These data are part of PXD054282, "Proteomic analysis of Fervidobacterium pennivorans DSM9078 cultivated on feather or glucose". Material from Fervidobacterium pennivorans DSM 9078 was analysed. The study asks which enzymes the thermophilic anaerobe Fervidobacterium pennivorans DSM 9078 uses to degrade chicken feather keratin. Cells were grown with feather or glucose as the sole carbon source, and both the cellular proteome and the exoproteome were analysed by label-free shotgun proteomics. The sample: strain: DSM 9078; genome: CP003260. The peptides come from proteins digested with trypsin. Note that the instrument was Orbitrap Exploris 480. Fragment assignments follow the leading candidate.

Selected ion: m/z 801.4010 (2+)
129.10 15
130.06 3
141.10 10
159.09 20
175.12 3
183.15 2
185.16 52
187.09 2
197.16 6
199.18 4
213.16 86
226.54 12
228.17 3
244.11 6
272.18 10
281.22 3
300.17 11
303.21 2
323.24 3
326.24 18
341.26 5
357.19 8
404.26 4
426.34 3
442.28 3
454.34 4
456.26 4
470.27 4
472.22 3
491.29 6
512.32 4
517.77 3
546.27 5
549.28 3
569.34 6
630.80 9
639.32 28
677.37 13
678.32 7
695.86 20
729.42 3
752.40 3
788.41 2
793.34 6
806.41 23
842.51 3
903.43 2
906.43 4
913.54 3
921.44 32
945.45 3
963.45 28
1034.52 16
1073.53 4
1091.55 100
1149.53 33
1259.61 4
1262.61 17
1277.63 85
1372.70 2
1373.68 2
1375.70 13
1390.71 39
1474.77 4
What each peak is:
175.12,y1 +R
729.42,y7
842.51,y8 +L
913.54,y9 +A
470.27,y4-H2O
Leading candidate: AQNDEMALGAIEAIR (confidence 45%) / anything else (confidence 55%)